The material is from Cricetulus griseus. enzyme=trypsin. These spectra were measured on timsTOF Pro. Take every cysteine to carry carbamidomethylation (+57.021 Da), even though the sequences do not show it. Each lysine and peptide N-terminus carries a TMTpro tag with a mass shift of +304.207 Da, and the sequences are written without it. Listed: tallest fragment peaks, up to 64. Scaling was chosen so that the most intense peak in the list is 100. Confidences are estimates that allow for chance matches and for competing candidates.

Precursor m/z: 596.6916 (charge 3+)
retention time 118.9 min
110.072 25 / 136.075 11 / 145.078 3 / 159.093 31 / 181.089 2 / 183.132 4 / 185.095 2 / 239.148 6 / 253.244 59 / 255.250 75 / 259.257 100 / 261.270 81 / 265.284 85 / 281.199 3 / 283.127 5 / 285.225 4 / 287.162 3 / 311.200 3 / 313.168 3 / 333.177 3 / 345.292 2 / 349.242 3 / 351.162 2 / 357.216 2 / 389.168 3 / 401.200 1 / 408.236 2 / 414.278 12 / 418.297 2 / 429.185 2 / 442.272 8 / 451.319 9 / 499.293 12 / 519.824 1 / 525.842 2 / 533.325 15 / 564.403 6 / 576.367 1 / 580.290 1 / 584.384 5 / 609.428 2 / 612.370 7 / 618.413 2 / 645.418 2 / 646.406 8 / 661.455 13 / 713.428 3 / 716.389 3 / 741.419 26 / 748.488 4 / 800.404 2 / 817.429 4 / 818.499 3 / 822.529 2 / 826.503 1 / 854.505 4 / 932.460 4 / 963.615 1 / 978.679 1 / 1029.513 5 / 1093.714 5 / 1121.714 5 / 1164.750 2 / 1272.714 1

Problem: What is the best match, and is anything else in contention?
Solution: HGLELWSPLK
Est. probability: 0.99

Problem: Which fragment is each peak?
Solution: 159.093: immonium W | 741.419: b4+ | 110.072: immonium H | 661.455: y3+ | 499.293: b2+ | 414.278: a1+ | 451.319: y1+ | 442.272: b1+ | 564.403: y2+ | 584.384: a3+ | 854.505: b5+ | 748.488: y4+ | 713.428: a4+ | 826.503: a5+